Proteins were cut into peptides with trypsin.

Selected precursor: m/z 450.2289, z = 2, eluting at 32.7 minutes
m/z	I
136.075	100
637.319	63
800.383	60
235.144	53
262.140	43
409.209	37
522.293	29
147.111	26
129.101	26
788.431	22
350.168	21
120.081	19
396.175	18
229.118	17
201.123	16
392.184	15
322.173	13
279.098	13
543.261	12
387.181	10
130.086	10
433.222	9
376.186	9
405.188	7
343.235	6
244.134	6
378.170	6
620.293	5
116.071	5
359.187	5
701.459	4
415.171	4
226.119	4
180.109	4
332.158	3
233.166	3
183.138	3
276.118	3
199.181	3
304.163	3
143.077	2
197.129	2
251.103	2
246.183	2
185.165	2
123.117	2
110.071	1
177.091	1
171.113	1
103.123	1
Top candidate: VYDLFDK, probability 99%
Error: -0.4 ppm
Bonds covered: 6 of 6
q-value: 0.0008
Observed mass: 898.443 Da
Residues whose order the peaks leave open: none
Assignments: {"147.111": "y1", "262.140": "y2", "409.209": "y3", "522.293": "y4", "637.319": "y5", "800.383": "y6", "378.170": "b3", "129.101": "y1-18", "130.086": "y1-17", "392.184": "y3-17", "620.293": "y5-17", "235.144": "a2", "350.168": "a3", "201.123": "int(DL-28)", "229.118": "int(DL)", "251.103": "int(YD-28)", "279.098": "int(YD)", "376.186": "int(DLF)", "120.081": "immonium F", "136.075": "immonium Y"}